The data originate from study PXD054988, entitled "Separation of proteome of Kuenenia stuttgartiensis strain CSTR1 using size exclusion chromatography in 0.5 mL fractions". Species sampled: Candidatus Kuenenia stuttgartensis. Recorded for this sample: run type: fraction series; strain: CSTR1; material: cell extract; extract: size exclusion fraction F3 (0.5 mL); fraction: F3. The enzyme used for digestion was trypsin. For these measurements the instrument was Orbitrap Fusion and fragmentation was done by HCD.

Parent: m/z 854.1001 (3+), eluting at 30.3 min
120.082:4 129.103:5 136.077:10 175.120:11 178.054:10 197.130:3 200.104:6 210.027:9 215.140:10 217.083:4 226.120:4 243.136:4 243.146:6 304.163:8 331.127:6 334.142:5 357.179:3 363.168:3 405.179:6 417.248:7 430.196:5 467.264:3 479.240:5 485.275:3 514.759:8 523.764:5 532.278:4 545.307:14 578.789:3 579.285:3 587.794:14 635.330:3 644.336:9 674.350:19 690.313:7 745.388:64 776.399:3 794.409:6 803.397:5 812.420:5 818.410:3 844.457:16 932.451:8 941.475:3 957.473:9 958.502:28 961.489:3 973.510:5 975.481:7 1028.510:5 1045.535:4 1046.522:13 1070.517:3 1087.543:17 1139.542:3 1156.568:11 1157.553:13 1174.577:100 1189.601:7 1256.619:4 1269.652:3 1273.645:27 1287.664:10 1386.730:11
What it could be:
#1 EINKPETYAQLVSENVAEQLER 0.99
Modified residues: none
Formula: C110H178N30O40
Calculated monoisotopic mass: 2559.2817 Da
Mass error: -1.2 ppm
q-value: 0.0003
Protein match: Small ribosomal subunit protein uS3 (rpsC, Q1Q151)
Stretches of unproven order: E1-I2, P5-T7
Assignments: immonium Y at 136.077, y1 at 175.120, int AQ at 200.104, a2 at 215.140, int SE at 217.083, b2 at 243.136, int NK at 243.146, y2 at 304.163, int SEN at 331.127, b3 at 357.179, int YAQ at 363.168, y3 at 417.248, int VSEN at 430.196, b4-H2O at 467.264, b8-H2O²⁺ at 479.240, b4 at 485.275, b9-H2O²⁺ at 514.759, b9²⁺ at 523.764, y4 at 545.307, b10-H2O²⁺ at 578.789, b10-NH3²⁺ at 579.285, b10²⁺ at 587.794, b11-H2O²⁺ at 635.330, b11²⁺ at 644.336, y5 at 674.350, int PETYAQ at 690.313, y6 at 745.388, b7-H2O at 794.409, b7 at 812.420, y7 at 844.457, y8-NH3 at 941.475, b8-H2O at 957.473, y8 at 958.502, b8 at 975.481, b9-H2O at 1028.510, b9 at 1046.522, y9-NH3 at 1070.517, y9 at 1087.543, b10-H2O at 1156.568, b10-NH3 at 1157.553, b10 at 1174.577, y11-NH3 at 1256.619, b11-H2O at 1269.652, y11 at 1273.645, b11 at 1287.664, b12 at 1386.730